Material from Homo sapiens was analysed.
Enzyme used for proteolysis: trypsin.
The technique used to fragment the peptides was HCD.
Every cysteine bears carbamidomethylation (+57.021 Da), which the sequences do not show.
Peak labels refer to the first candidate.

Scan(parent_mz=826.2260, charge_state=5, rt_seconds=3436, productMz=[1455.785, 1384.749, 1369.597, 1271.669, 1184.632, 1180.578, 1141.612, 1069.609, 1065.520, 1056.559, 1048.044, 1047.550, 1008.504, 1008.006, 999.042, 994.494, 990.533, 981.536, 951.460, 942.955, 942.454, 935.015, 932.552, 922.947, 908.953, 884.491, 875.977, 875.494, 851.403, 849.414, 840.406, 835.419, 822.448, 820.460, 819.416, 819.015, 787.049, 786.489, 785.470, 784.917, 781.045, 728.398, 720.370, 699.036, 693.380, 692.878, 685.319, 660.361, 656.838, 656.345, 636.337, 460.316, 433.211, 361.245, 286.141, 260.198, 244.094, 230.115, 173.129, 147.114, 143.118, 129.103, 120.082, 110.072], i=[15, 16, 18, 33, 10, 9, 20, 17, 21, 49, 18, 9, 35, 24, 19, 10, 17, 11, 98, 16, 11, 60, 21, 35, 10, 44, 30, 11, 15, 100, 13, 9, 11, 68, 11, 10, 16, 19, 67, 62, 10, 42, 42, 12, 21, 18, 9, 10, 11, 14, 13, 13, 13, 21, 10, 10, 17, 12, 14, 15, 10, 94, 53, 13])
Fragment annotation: y1 +K (147.114) | y2 +L (260.198) | y3 +T (361.245) | y4 +V (460.316) | y8 (932.552) | y9 +H (1069.609) | y10 +D (1184.632) | y11 +S (1271.669) | y11++ (636.337) | y12 +I (1384.749) | y12++ (692.878) | y13 +A (1455.785) | y13++ (728.398) | y15++ +AL (820.460) | y16++ +Q (884.491) | y17++ +T (935.015) | y18++ +Q (999.042) | y19++ +D (1056.559) | y21++ +GL (1141.612) | b12++ (656.345) | b13++ +Q (720.370) | b15++ +EE (849.414) | b16++ +F (922.947) | b17++ +G (951.460) | b18++ +L (1008.006) | b19++ +D (1065.520) | b21+++ +QT (787.049) | y1-H2O (129.103) | y16-NH3++ (875.977) | y18-NH3++ (990.533) | y19-H2O++ (1047.550) | y19-NH3++ (1048.044) | b15-H2O++ (840.406) | b17-H2O++ (942.454) | b17-NH3++ (942.955) | a2 (173.129) | QT internal (230.115) | DQ internal (244.094) | GLD internal (286.141) | FGLD internal (433.211) | imm. H (110.072) | imm. F (120.082) | y12++ iso1 (693.380) | b18++ iso1 (1008.504)
Peptide: SLKPQSATVHDFQEEFGLDQTQALAISDHFPVEVTLK at M+1
Chance of being right: 90%
PTMs: none
Elemental formula: C185H285N47O60
Monoisotopic mass: 4125.0695 Da
Intensity explained: 79%
Bonds covered: 20 of 36
Species: Homo sapiens
Precursor neutral mass: 4126.094 Da (M+1 peak)